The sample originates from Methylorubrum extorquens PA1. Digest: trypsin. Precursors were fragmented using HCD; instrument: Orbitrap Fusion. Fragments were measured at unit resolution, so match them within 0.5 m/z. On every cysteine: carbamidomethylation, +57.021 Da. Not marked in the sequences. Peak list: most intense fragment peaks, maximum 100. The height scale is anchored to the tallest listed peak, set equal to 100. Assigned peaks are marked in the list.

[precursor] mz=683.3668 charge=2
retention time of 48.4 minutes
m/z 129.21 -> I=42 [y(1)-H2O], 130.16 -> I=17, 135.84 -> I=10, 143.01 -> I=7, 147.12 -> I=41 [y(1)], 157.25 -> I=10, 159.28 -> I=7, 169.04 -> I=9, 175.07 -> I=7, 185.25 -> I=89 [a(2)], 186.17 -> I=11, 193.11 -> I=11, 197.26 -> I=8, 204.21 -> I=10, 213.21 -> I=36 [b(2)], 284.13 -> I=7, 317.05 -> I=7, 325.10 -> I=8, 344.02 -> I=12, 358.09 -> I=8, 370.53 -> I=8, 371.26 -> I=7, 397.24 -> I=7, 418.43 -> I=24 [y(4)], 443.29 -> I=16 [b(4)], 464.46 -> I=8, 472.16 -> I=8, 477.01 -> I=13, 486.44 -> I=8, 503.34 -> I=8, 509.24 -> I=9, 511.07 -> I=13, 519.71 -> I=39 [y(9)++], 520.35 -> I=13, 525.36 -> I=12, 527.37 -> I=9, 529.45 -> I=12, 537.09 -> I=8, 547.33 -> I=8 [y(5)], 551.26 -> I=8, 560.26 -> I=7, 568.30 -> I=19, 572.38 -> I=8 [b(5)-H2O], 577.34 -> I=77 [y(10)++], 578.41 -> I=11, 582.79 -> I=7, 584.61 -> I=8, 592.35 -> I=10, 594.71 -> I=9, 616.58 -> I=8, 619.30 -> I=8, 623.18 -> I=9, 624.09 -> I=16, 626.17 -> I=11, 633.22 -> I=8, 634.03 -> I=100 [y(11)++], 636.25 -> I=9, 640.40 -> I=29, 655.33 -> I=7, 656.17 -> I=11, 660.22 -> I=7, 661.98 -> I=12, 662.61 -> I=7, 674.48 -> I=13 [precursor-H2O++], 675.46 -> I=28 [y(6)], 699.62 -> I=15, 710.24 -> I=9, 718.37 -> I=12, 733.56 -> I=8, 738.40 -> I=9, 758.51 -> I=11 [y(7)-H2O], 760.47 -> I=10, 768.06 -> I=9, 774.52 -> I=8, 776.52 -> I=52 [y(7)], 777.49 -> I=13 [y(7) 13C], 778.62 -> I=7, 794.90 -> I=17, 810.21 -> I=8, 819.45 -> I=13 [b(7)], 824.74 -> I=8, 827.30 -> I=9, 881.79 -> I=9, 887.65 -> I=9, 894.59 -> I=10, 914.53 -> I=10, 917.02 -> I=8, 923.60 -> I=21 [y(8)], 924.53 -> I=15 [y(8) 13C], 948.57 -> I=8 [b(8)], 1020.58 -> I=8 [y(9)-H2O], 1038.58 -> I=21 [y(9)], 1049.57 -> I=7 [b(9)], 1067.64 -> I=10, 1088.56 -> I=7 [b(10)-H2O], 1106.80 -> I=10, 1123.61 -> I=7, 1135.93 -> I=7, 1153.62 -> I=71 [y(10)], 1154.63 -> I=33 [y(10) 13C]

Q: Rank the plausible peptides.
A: {"VLDDFTKETGIK": "98%"}

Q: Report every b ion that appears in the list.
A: b2, b4, b7, b8 and b9.

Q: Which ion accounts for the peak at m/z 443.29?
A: m/z 443.29 is labelled b(4), which refers to the first 4 residues (VLDD), charge 1+.